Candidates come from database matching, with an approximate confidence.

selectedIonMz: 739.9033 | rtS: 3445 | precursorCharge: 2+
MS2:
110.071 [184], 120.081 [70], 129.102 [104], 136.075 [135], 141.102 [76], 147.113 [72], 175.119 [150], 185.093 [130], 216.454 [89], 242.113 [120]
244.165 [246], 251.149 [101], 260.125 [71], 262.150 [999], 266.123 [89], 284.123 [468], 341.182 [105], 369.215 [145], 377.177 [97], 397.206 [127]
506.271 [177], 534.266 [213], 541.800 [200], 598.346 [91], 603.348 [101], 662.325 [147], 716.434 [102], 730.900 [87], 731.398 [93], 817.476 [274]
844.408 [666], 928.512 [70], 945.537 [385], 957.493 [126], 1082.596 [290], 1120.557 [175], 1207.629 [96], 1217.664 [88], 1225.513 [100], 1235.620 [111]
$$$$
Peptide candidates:
- PADLHQTLLIDSR - near certain, 99%
Modifications: none; Precursor mass error: +2.1 ppm; Bond coverage: 9 of 12; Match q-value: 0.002; Termini: one end was not made by the enzyme; Order not shown by the fragments: P1-D3
Peak assignments: 110.071 Imm-H, 141.102 a2, 175.119 y1, 251.149 internal LH, 262.150 y2, 266.123 internal HQ, 284.123 b3, 369.215 a4, 377.177 y3, 397.206 b4, 506.271 a5, 534.266 b5, 541.800 y9^2+, 598.346 y10^2+, 603.348 y5, 662.325 b6, 716.434 y6, 730.900 p-H2O^2+, 731.398 p-H2O^2+ M+1, 817.476 y7, 928.512 y8-NH3, 945.537 y8, 1082.596 y9, 1217.664 b11

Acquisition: For digestion, trypsin was used. MS2 spectra: HCD, acquired on Q Exactive HF-X.